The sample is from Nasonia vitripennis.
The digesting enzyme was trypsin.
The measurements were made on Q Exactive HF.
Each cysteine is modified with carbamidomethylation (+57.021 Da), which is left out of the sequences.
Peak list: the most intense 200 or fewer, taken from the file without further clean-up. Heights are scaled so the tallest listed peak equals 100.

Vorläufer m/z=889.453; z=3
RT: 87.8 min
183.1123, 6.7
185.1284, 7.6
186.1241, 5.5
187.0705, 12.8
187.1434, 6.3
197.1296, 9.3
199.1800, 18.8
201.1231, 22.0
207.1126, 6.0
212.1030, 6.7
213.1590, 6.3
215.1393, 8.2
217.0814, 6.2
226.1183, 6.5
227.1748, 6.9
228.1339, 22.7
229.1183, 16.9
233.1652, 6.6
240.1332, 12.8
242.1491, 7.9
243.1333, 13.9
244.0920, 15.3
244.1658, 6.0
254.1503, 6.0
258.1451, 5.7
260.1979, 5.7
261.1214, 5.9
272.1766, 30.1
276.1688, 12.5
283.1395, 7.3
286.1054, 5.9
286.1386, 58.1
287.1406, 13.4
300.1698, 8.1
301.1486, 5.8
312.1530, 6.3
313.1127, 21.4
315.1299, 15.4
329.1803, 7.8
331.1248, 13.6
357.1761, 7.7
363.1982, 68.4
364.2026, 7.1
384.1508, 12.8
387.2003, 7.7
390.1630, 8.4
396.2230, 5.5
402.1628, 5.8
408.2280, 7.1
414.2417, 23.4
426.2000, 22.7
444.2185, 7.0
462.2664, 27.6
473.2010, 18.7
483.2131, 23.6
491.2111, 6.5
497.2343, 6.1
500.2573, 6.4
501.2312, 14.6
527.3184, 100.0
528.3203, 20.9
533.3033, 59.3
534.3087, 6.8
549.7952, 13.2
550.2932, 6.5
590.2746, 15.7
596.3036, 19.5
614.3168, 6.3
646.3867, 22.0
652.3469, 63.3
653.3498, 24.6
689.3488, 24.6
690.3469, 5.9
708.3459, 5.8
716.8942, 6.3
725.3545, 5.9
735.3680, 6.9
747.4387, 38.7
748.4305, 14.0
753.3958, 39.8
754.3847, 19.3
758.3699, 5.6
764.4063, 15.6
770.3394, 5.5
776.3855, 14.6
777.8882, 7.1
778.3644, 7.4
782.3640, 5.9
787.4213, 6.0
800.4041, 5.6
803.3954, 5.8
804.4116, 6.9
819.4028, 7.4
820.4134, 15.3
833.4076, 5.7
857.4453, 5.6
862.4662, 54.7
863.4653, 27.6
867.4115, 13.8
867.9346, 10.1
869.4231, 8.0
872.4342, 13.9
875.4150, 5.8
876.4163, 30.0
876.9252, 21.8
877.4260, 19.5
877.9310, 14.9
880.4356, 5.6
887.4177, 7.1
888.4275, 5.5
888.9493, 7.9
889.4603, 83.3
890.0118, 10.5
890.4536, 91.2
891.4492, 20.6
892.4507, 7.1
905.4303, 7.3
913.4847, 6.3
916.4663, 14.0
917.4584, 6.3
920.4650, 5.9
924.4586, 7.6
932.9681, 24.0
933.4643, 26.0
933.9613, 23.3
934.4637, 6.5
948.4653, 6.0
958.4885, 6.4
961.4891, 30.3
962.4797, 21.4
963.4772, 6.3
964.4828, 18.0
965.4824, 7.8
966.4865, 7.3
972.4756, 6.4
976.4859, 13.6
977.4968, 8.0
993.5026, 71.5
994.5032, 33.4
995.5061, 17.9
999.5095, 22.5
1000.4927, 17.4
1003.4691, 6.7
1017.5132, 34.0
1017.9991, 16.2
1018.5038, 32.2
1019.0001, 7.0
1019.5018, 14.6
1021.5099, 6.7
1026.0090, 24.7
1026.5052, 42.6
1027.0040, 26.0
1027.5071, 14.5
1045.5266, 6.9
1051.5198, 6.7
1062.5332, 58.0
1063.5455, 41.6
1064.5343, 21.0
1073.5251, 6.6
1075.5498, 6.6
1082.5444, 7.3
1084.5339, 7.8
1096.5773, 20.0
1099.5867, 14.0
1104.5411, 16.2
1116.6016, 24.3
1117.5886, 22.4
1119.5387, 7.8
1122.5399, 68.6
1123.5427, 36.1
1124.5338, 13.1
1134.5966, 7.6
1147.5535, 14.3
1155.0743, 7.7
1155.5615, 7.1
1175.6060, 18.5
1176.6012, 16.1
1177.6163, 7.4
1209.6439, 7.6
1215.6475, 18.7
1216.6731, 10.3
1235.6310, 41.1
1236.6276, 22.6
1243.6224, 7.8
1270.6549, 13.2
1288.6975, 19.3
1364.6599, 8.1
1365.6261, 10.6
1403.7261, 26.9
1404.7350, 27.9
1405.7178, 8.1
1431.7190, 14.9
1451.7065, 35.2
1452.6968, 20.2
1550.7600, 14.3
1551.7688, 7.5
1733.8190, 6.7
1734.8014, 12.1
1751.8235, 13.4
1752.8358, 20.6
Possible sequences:
  DGKLIPYETVVSELEMDTIAVSTR (strong)
Elemental formula: C116H192N28O41S
Theoretical neutral mass: 2665.3520 Da
Explained intensity: 37%
Backbone bonds with an ion: 19 of 23
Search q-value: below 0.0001
From protein: Presequence protease, mitochondrial (100120144, A0A7M7G4T9)
Protein's organism: Nasonia vitripennis
Precursor neutral mass: 2665.337 Da
Order not shown by the fragments: D1-K3, P6-Y7, T23-R24
Labelled peaks: b5 = 527.3184, p+++ = 889.4603, y9 = 993.5026, y10 = 1122.5399, y3 = 363.1982, y5 = 533.3033, y8 = 862.4662, y11 = 1235.6310, y7 = 747.4387, y10 M+1 = 1123.5427, y13 = 1451.7065, b9 = 1017.5132, y9 M+1 = 994.5032, y4 = 462.2664, y8 M+1 = 863.4653, int PYETVV = 689.3488, b10 = 1116.6016, b4 = 414.2417, y11 M+1 = 1236.6276, b9-H2O = 999.5095, y6 = 646.3867, b5 M+1 = 528.3203, b11 = 1215.6475, y9 M+2 = 995.5061, b9-NH3 = 1000.4927, y10-H2O = 1104.5411, b14-NH3++ = 764.4063, b13 = 1431.7190, y14 = 1550.7600, b8 = 916.4663, b10-NH3 = 1099.5867, y9-NH3 = 976.4859, b10-H2O++ = 549.7952, y2 = 276.1688, int PYE = 390.1630, y12 = 1364.6599, y9-NH3 M+1 = 977.4968, y14 M+1 = 1551.7688, b3-H2O = 283.1395, y3 M+1 = 364.2026, y5 M+1 = 534.3087, b10-H2O++ M+1 = 550.2932, int PYET = 491.2111, b9-H2O++ = 500.2573, b7 = 787.4213, int PYETVV M+1 = 690.3469, b3 = 301.1486, y5-H2O++ = 258.1451, b4-H2O = 396.2230